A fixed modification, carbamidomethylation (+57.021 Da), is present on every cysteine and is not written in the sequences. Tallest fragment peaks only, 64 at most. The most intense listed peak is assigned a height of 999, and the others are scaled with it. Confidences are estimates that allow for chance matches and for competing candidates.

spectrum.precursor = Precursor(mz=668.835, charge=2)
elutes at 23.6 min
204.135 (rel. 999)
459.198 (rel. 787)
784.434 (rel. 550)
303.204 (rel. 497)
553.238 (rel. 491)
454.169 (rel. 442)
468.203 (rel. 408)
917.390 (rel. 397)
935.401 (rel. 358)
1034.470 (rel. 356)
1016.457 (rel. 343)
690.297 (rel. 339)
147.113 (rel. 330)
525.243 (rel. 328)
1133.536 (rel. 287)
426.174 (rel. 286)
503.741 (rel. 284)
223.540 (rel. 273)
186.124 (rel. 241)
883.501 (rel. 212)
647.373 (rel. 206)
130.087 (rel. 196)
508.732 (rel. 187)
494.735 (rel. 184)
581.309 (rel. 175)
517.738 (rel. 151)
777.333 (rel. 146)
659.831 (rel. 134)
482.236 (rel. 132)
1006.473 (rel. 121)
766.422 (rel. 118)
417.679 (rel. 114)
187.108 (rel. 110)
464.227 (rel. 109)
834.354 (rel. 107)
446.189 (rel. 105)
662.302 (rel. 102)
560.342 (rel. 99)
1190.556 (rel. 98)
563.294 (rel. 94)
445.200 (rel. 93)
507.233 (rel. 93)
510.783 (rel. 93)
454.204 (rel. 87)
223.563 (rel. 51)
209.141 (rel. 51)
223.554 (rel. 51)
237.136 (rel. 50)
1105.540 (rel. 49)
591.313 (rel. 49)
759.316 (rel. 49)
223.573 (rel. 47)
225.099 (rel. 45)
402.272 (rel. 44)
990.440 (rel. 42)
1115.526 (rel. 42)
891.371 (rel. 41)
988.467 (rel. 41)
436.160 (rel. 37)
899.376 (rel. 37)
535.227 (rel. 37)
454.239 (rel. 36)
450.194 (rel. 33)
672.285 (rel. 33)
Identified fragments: 130.09 y1-NH3, 147.11 y1, 186.12 y2-H2O, 187.11 y2-NH3, 204.14 y2, 209.14 HV-CO internal, 225.10 HS internal, 237.14 HV internal, 303.20 y3, 402.27 y4, 417.68 b9++, 426.17 a5, 436.16 b5-H2O, 454.17 b5, 459.20 b10-H2O++, 468.20 b10++, 508.73 b11-H2O++, 510.78 y10++, 517.74 b11++, 525.24 a6, 535.23 b6-H2O, 553.24 b6, 560.34 y6, 647.37 y7, 659.83 parent-H2O++, 662.30 a7, 672.29 b7-H2O, 690.30 b7, 759.32 b8-H2O, 766.42 y8-H2O, 777.33 b8, 784.43 y8, 834.35 b9, 883.50 y9, 917.39 b10-H2O, 935.40 b10, 1006.47 a11, 1016.46 b11-H2O, 1034.47 b11, 1105.54 a12, 1115.53 b12-H2O, 1133.54 b12, 1190.56 b13
Suggested sequence: SGGDHVHSGTVVGK - 0.99
Calculated monoisotopic mass: 1335.6531 Da | Explained intensity: 83% | Bond coverage: 10 of 13 | Precursor neutral mass: 1335.655 Da | Termini: one end was not made by the enzyme | Order not shown by the fragments: S1-D4

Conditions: Source organism: Cajanus cajan. The sample: material: leaf. For digestion, trypsin was used. What were the spectra measured on? Q Exactive HF.